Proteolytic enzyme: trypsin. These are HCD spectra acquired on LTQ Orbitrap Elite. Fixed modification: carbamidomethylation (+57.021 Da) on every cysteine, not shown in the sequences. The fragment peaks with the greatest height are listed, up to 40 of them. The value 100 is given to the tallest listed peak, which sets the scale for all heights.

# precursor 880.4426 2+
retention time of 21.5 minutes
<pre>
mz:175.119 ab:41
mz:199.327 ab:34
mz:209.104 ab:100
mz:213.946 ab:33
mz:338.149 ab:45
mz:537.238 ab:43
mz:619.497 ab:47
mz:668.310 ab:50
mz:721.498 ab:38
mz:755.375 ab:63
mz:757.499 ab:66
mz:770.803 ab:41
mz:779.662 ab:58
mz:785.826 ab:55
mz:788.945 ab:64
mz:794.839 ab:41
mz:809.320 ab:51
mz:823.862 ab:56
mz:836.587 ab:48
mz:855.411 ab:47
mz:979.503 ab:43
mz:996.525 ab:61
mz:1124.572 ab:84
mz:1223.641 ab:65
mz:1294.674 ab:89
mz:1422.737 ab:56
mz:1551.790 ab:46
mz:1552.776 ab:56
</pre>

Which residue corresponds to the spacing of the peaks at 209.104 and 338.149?
The interval measures 129.045 and matches glutamate (E), residue mass 129.043.

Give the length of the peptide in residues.
It contains 15 residues.

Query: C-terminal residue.
Arginine [R].

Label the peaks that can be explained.
175.119 -> y1 +R, 755.375 -> y6, 996.525 -> y8 +QL, 1124.572 -> y9 +Q, 1223.641 -> y10 +V, 1294.674 -> y11 +A, 1422.737 -> y12 +Q, 1551.790 -> y13 +E, 209.104 -> b2 +AH, 338.149 -> b3 +E, 537.238 -> b5 +QA, 979.503 -> y8-NH3

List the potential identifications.
#1 AHEQAVQQLSTYQTR: 99%

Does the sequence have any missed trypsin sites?
The peptide contains none.